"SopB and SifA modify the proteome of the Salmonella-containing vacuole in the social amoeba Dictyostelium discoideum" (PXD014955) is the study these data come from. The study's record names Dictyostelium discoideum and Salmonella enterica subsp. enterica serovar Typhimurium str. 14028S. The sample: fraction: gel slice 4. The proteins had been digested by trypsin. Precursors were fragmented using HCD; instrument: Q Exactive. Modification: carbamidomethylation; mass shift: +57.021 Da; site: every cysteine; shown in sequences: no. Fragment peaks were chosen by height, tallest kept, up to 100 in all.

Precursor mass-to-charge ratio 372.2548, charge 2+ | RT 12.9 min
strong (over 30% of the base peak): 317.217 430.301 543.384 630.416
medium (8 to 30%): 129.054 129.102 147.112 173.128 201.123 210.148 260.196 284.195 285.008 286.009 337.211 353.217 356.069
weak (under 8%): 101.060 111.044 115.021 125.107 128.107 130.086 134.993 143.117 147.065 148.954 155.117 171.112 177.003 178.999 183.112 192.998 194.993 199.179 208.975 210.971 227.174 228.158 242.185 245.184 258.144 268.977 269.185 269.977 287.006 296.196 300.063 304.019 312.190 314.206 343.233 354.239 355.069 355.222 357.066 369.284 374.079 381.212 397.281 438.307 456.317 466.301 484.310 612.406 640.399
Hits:
#1 ISIIGLK (99%)
Error: -0.3 ppm
Explained intensity: 63%
Bonds covered: 6 of 6
Observed mass: 742.495 Da
Interpreted peaks:
147.112  y1
260.196  y2
317.217  y3
430.301  y4
543.384  y5
630.416  y6
201.123  b2
314.206  b3
484.310  b5
129.102  y1-H2O
130.086  y1-NH3
242.185  y2-H2O
612.406  y6-H2O
183.112  b2-H2O
296.196  b3-H2O
466.301  b5-H2O
173.128  a2
456.317  a5
143.117  int. IG-CO
171.112  int. IG
199.179  int. II-CO
227.174  int. II
284.195  int. IIG
397.281  int. IIGL